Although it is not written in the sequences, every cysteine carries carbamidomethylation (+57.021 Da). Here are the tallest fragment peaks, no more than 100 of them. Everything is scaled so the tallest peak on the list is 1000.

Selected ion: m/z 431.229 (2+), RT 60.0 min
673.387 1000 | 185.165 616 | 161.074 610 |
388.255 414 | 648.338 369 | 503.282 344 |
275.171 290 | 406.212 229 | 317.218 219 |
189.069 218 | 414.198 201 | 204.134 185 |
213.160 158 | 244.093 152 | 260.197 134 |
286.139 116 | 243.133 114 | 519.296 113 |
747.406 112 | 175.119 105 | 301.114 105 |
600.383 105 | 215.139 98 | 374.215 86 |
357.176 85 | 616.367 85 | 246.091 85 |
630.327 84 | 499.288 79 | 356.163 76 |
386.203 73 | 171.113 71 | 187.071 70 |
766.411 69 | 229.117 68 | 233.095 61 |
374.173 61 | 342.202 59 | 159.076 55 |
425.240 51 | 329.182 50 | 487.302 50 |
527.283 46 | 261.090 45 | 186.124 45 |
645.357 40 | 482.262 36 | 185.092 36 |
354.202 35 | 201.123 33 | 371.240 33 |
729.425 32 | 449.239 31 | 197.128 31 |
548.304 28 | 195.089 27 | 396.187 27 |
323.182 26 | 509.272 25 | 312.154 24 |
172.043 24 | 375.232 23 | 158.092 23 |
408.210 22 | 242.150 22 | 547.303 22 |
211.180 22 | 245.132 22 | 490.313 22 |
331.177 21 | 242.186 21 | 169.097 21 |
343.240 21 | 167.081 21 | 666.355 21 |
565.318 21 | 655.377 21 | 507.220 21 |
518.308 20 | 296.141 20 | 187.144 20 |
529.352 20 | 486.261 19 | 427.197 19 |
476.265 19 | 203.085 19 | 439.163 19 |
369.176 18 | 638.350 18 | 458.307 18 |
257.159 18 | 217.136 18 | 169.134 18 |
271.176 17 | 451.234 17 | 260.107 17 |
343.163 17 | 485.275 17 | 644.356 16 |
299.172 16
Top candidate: GMGIDAGLK
P(correct): 0.99
Mods: none
Elemental formula: C36H64N10O12S
Calculated mass: 860.4426 Da
Bond coverage: 6 of 8
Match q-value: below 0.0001
Taxon: Ruegeria pomeroyi
Order not fixed by the main ion series: G1-M2, L8-K9
Peaks accounted for: y(2) 260.197, y(3) 317.218, y(4) 388.255, y(5) 503.282, y(6) 616.367, y(7) 673.387, b(2) 189.069, b(3) 246.091, y(2)-H2O 242.186, y(5)-H2O 485.275, y(7)-H2O 655.377, a(2) 161.074, int. AGL 242.150, int. DAG 244.093, int. GID 286.139, int. GIDA 357.176
Another precursor seems to contribute: LVEIMAGK, 2+, precursor 430.75. Ions: y(2) 204.134, b(2) 213.160, y(3) 275.171, b(3) 342.202, y(4) 406.212, y(5) 519.296, y(6) 648.338, y(7) 747.406

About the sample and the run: Species listed for the study: Alteromonas macleodii and Ruegeria pomeroyi DSS-3. Sample details: strain: DSS-3; material: cells; medium: glucose + acetate. Proteins were proteolysed with trypsin. Tandem mass spectra were obtained on Orbitrap Fusion.